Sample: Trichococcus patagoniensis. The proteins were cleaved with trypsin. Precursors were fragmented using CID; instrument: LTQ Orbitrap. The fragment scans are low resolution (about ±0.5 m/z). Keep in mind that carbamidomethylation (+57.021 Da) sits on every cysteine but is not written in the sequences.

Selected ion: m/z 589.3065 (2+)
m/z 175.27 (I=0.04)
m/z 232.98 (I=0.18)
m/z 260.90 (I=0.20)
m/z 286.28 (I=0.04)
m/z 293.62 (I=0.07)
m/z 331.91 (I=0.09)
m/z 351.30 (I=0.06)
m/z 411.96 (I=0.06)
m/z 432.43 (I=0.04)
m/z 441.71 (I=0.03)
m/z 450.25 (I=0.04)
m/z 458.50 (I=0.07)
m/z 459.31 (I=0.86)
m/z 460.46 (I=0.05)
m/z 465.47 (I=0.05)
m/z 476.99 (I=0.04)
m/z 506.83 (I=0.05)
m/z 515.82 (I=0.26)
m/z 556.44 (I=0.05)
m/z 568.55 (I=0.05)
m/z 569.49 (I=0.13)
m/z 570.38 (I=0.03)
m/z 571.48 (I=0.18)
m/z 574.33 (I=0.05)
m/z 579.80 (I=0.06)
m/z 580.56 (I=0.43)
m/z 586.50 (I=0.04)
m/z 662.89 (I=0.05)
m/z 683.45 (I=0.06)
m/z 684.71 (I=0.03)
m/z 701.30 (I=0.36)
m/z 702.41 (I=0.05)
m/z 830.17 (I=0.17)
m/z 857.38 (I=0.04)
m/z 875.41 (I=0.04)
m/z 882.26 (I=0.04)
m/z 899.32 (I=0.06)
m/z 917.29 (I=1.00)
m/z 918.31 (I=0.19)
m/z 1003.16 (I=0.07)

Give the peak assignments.
232.98 -> a2, 260.90 -> b2, 293.62 -> y4++, 459.31 -> y7++, 476.99 -> b4, 515.82 -> y8++, 580.56 -> precursor-H2O++, 701.30 -> y5, 702.41 -> y5 M+1, 830.17 -> y6, 899.32 -> y7-H2O, 917.29 -> y7, 918.31 -> y7 M+1, 1003.16 -> b8

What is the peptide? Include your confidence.
FLSEDPWKR [0.99]